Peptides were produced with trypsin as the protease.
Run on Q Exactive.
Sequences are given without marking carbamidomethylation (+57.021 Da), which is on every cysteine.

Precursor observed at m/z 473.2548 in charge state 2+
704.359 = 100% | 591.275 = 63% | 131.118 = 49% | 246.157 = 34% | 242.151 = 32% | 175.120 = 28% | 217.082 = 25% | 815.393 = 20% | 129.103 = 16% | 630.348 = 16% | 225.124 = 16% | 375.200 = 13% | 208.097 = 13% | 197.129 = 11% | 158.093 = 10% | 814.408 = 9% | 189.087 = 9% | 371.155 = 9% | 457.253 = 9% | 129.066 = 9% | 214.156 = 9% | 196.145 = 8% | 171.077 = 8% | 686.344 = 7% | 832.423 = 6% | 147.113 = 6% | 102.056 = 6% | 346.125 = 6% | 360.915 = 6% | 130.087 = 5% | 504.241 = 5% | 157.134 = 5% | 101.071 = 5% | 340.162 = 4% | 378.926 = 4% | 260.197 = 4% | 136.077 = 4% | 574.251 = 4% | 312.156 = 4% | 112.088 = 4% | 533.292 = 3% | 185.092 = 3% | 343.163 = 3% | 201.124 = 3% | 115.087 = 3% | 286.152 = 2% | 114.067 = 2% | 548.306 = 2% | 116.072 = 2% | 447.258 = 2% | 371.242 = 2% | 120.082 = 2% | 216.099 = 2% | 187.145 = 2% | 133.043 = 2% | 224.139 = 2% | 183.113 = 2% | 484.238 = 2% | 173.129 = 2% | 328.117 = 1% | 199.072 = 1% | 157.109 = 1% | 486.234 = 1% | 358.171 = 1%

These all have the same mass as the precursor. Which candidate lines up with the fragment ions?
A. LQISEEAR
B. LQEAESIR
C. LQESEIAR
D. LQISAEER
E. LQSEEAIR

Candidate A: LQISEEAR.

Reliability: confident
Ion assignments: 704.359 is y6; 591.275 is y5; 246.157 is y2; 242.151 is b2; 175.120 is y1; 217.082 is internal SE; 815.393 is y7-NH3; 225.124 is b2-NH3; 375.200 is y3; 158.093 is y1-NH3; 814.408 is y7-H2O; 189.087 is internal SE-CO; 214.156 is a2; 686.344 is y6-H2O; 832.423 is y7; 102.056 is immonium E; 346.125 is internal SEE; 504.241 is y4; 101.071 is immonium Q; 574.251 is y5-NH3; 112.088 is immonium R-NH3; 201.124 is internal IS; 224.139 is b2-H2O; 183.113 is internal IS-H2O; 173.129 is internal IS-CO; 328.117 is internal SEE-H2O; 199.072 is internal SE-H2O; 157.109 is y1-H2O; 486.234 is y4-H2O; 358.171 is y3-NH3